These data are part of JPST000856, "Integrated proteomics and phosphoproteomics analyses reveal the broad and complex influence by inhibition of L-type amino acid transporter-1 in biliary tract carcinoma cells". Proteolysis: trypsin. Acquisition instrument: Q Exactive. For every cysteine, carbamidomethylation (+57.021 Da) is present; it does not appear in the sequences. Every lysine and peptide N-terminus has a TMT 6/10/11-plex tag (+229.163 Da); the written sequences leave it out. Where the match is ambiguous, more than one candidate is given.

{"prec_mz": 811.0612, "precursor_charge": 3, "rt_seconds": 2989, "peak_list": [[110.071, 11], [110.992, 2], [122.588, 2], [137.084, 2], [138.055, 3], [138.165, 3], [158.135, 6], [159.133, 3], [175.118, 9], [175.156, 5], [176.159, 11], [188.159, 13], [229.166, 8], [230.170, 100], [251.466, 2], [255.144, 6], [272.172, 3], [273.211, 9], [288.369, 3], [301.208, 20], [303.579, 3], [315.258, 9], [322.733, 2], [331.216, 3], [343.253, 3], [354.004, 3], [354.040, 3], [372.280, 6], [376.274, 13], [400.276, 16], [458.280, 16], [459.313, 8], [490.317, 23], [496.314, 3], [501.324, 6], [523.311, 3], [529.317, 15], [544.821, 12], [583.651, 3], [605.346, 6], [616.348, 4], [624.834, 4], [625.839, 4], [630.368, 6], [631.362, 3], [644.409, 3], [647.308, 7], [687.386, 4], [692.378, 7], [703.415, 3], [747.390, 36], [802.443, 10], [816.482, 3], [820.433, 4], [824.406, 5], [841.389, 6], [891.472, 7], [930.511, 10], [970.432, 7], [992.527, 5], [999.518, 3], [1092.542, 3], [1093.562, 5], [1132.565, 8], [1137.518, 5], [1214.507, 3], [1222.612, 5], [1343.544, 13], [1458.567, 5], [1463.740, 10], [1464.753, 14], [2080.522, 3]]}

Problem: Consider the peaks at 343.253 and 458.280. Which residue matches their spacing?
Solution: It works out to 115.027, which fits aspartate (D) (residue mass 115.027).

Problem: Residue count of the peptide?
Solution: It contains 18 residues.

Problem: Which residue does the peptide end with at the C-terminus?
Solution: R, that is, arginine.

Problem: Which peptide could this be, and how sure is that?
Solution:
  IDASKN[Deamidated]EEDEGHSNSSPR - 0.99

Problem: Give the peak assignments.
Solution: immonium H = 110.071 | y(1) = 175.118 | tag ion = 230.170 | y(2)-NH3 = 255.144 | y(2) = 272.172 | a(1) = 315.258 | b(1) = 343.253 | b(2) = 458.280 | a(3) = 501.324 | b(3) = 529.317 | b(6)++ = 544.821 | b(4) = 616.348 | int DASK = 631.362 | y(6) = 647.308 | b(11)++ = 824.406 | y(8) = 841.389 | y(9) = 970.432 | y(11) = 1214.507 | y(12) = 1343.544 | y(13) = 1458.567

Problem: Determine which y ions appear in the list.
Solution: y1, y2, y6, y8, y9, y11, y12 and y13.

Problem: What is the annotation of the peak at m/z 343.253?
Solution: The annotation at m/z 343.253 is b(1), which stands for the first residue (I), charge 1+.